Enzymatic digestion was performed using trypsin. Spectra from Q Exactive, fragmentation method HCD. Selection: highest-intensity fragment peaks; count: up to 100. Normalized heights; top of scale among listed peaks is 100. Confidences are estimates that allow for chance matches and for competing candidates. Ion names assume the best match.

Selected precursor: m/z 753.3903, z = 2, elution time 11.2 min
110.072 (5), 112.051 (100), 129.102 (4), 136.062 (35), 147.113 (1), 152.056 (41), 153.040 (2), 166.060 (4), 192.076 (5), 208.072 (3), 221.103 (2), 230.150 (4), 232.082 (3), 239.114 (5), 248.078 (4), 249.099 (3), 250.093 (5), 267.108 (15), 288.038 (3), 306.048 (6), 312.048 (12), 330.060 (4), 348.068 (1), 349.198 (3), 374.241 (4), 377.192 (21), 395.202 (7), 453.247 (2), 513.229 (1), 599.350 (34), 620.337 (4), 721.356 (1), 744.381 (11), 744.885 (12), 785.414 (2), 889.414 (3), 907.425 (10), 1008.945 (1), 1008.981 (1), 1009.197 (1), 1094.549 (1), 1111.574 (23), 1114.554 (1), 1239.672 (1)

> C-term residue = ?
Lysine, written K.

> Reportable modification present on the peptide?
Yes; formylation on the N-terminus.

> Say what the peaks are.
147.11: y1 +K, 374.24: y4 +GGI, 599.35: y6 +PQ, 785.41: y8 +AD, 1111.57: y11 +PTQ, 1239.67: y12 +K, 620.34: y12++, 166.06: b1 +(fo)-H, 267.11: b2 +T, 395.20: b3 +K, 721.36: b6 +PTQ, 907.43: b8 +AD, 129.10: y1-H2O, 1094.55: y11-NH3, 249.10: b2-H2O, 377.19: b3-H2O, 889.41: b8-H2O, 239.11: a2, 744.38: prec-H2O++, 230.15: internal TK, 453.25: internal PQGGI, 513.23: internal PTQAD, 110.07: imm(H), 744.89: prec-H2O++ isotope

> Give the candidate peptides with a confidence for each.
(fo)-HTKPTQADPQGGIK, probability 85%

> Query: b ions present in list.
b1, b2, b3, b6 and b8.

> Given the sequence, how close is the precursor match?
Calculation gives m/z 753.3890, hence an error of +1.8 ppm.